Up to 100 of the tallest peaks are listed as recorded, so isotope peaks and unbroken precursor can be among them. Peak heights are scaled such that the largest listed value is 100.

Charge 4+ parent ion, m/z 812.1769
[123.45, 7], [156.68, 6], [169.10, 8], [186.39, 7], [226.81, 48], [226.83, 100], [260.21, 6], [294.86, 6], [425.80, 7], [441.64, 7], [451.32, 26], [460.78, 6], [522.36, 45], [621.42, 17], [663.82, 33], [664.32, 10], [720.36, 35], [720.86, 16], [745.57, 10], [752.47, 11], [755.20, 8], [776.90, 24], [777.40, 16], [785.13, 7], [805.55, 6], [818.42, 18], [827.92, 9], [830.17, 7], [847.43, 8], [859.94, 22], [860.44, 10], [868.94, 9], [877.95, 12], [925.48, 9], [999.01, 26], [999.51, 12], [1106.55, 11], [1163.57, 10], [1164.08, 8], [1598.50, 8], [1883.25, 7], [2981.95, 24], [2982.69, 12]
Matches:
1. (+304.21)-SAAYDFTHELLTTLEVDDPAMVAK(+304.21)	good, 90%
PTMs: a TMTpro tag on the N-terminus and a TMTpro tag on K24 | Elemental formula: C133[13C]14H231N29[15N]4O46S | Precursor mass error: -1.2 ppm | Bond coverage: 10 of 23 | Precursor neutral mass: 3244.678 Da | Stretches of unproven order: S1-E9, L14-E15, V16-D18, P19-A20
Annotated peaks:
169.10,internal PA
451.32,y1+
460.78,y6++
522.36,y2+
621.42,y3+
663.82,b9++
664.32,b9++ M+1
720.36,b10++
720.86,b10++ M+1
752.47,y4+
776.90,b11++
777.40,b11++ M+1
818.42,b12-H2O++
868.94,b13-H2O++
877.95,b13++
925.48,b14-H2O++
999.01,b15++
999.51,b15++ M+1
1163.57,b18++
1164.08,b18++ M+1

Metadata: Proteins were proteolysed with trypsin. Measurements were performed with Orbitrap Fusion Lumos as the instrument.